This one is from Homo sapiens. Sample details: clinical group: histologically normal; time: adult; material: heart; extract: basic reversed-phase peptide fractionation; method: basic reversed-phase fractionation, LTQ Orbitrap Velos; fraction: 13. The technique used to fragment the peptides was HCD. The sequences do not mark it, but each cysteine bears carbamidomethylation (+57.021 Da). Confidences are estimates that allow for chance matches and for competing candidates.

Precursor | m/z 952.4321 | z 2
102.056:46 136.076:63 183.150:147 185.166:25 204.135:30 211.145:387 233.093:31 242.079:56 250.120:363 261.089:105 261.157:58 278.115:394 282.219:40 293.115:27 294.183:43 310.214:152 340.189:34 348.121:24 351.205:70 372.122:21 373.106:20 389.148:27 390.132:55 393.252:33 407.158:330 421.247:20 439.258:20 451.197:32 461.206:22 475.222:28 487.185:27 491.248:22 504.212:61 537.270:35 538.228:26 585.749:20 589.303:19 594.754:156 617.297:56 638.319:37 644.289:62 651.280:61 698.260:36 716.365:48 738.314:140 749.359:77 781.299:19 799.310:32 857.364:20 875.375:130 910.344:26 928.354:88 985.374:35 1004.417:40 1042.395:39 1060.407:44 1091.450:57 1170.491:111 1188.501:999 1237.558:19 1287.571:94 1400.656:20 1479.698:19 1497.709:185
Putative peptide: NYEPLVPSEHSCTEGGK
Reliability: confident
Could also be: none close
Elemental formula: C80H122N22O30S
Monoisotopic mass: 1902.8418 Da
Error: +4.1 ppm
Explained intensity: 85%
Bonds covered: 13 of 16
Protein: Titin (TTN, Q8WZ42)
Organism: Homo sapiens
Precursor neutral mass: 1902.850 Da
Fragment annotation: imm(E) at 102.056, imm(Y) at 136.076, int PL-28 at 183.150, y2 at 204.135, int PL at 211.145, a2 at 250.120, b2-17 at 261.089, y3 at 261.157, b2 at 278.115, int YE at 293.115, int PLV at 310.214, int EPL at 340.189, b3-18 at 389.148, b3-17 at 390.132, b3 at 407.158, int EPLV at 439.258, int PSEH at 451.197, b4-17 at 487.185, y5 at 491.248, b4 at 504.212, int PSEHS at 538.228, y11-18^2+ at 585.749, a5 at 589.303, y11^2+ at 594.754, b5 at 617.297, y12^2+ at 644.289, y6 at 651.280, int PSEHSC at 698.260, b6 at 716.365, y7 at 738.314, y14^2+ at 749.359, y8-18 at 857.364, y8 at 875.375, y9 at 1004.417, y10 at 1091.450, y11-18 at 1170.491, y11 at 1188.501, y12 at 1287.571, y13 at 1400.656, y14-18 at 1479.698, y14 at 1497.709